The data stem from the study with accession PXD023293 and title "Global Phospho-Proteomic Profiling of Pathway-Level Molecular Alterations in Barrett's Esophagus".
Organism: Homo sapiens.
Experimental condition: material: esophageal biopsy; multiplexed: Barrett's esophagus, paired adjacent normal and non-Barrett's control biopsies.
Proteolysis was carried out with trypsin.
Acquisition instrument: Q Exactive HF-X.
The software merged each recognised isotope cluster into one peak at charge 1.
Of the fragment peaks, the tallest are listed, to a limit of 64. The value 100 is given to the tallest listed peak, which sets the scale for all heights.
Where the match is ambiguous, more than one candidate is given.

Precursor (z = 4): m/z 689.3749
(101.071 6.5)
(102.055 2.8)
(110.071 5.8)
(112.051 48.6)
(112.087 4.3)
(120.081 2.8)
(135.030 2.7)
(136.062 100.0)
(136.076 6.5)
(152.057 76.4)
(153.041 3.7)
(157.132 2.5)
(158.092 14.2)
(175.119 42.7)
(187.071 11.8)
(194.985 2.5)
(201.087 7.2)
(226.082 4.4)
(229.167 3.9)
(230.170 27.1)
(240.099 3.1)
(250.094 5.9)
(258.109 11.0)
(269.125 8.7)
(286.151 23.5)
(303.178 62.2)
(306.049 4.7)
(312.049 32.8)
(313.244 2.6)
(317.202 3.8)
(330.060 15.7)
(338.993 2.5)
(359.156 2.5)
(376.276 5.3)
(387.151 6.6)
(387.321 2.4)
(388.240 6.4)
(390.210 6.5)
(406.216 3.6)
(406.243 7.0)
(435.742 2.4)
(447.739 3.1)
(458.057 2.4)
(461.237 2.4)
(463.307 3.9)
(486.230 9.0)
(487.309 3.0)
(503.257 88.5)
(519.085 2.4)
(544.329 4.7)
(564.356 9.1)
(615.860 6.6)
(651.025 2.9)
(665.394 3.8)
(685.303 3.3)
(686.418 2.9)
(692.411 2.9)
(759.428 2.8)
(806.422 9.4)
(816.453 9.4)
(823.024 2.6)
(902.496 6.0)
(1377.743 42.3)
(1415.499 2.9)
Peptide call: [+229.1629]-SAVGFDYQGK[+229.1629]TEK[+229.1629]HESQR, probability 0.90
Molecular formula: C112[13C]12H195N30[15N]3O37 | Precursor error: -0.0 ppm | Matched intensity: 33% | Backbone bonds with an ion: 8 of 17 | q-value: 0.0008 | Measured neutral mass: 2753.470 Da
Matched peaks:
101.071  imm(Q)
102.055  imm(E)
110.071  imm(H)
112.087  imm(R-17)
120.081  imm(F)
136.076  imm(Y)
158.092  y1-17
175.119  y1
230.170  intact tag
286.151  y2-17
303.178  y2
317.202  b1
388.240  b2
390.210  y3
487.309  b3
544.329  b4
806.422  b6
1377.743  precursor^2+